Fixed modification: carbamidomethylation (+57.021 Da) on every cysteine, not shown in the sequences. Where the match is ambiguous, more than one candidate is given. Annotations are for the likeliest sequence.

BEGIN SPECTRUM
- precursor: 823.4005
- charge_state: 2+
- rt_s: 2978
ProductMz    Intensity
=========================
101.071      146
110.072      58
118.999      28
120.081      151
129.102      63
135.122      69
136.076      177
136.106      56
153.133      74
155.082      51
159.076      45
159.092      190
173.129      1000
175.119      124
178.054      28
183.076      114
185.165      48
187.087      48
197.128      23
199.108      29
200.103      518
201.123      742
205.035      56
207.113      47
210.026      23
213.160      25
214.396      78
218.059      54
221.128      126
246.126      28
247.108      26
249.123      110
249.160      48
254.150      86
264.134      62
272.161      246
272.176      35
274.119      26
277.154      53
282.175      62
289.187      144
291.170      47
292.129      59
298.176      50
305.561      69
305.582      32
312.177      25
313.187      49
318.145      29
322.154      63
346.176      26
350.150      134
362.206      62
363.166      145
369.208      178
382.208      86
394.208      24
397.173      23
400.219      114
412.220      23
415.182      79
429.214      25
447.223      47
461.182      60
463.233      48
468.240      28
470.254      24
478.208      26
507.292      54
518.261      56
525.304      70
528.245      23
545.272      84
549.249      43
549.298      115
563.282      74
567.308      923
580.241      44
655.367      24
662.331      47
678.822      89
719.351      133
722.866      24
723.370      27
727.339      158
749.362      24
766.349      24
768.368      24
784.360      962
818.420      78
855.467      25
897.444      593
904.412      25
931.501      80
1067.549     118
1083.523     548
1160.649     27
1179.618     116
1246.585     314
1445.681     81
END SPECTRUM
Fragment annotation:
- 153.133: y1 +K[Label:13C(6)]
- 282.175: y2 +E
- 369.208: y3 +S
- 470.254: y4 +T
- 567.308: y5 +P
- 727.339: y6 +C
- 784.360: y7 +G
- 897.444: y8 +L
- 1083.523: y9 +W
- 1246.585: y10 +Y
- 1445.681: y12 +AQ
- 201.123: b2 +SI
- 272.161: b3 +A
- 400.219: b4 +Q
- 563.282: b5 +Y
- 749.362: b6 +W
- 135.122: y1-H2O
- 136.106: y1-NH3
- 549.298: y5-H2O
- 766.349: y7-H2O
- 678.822: y11-H2O++
- 254.150: b3-H2O
- 382.208: b4-H2O
- 545.272: b5-H2O
- 173.129: a2
- 199.108: int(PT)
- 200.103: int(AQ)
- 218.059: int(GC)
- 264.134: int(QY-CO)
- 292.129: int(QY)
- 313.187: int(IAQ)
- 322.154: int(YW-CO)
- 350.150: int(YW)
- 363.166: int(AQY)
- 415.182: int(PTSE)
- 463.233: int(YWL)
- 478.208: int(QYW)
- 549.249: int(AQYW)
- 101.071: Q immonium
- 136.076: Y immonium
- 159.092: W immonium
Matches:
1) SIAQYWLGCPTSEK[Label:13C(6)] | 99%
Modifications: a heavy SILAC label on K14
Molecular formula: C67[13C]6H110N18O23S
Calculated mass: 1644.7913 Da
Explained intensity: 73%
From protein: Vitronectin (Vtn, P29788)
Residues: 465-478
Protein's organism: Mus musculus
Neutral mass: 1644.786 Da
Order not fixed by the main ion series: S1-I2

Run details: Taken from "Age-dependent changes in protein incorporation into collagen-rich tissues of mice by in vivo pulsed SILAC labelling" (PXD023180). The sample comes from Mus musculus. Sample conditions: treatment: pulsed SILAC heavy lysine diet. The proteins underwent trypsin digestion. The spectra were recorded with HCD fragmentation.